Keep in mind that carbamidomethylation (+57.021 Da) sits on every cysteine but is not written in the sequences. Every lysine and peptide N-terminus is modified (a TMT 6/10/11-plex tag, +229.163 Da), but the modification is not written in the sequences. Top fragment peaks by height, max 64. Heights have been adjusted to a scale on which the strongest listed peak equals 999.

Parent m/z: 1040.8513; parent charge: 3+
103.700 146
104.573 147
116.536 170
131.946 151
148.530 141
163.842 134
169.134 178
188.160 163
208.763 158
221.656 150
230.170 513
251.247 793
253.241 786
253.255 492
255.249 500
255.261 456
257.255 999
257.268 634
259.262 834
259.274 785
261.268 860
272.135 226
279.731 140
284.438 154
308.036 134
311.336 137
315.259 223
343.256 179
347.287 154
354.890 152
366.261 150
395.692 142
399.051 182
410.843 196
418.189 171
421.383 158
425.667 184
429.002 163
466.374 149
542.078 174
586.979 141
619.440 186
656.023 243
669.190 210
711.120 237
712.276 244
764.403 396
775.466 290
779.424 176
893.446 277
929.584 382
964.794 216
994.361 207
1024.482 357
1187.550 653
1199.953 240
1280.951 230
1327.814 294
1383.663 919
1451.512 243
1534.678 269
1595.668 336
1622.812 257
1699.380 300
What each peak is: [(764.403, "y7"), (893.446, "y8 +E"), (1024.482, "y9 +M"), (1187.550, "y10 +Y"), (1383.663, "y12 +PV"), (343.256, "b1 +I"), (929.584, "b4 +KND"), (1622.812, "b10"), (272.135, "y2-NH3"), (315.259, "a1"), (230.170, "cleaved tag")]
Top hit: IKNDFTSDQDDPVYMESAFGLNR
Confidence in the match: 90%
Formula: C131[13C]8H212N32[15N]2O45S; Theoretical neutral mass: 3119.5276 Da; Mass error: +1.4 ppm; Intensity explained: 22%; From protein: Uncharacterized protein (MGAL_10B045566, A0A8B6FZ61); Taxon: Mytilus galloprovincialis

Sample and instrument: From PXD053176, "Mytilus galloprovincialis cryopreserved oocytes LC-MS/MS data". The sample was obtained from Mytilus galloprovincialis. Sample conditions: material: oocytes; multiplexed conditions: seawater control, DMSO 1.5 M, ethylene glycol 1.5 M, each cryoprotectant with flash freezing or monitored slow freezing; fraction: 4. Proteins were digested with trypsin. The spectra were recorded on LTQ Orbitrap Elite.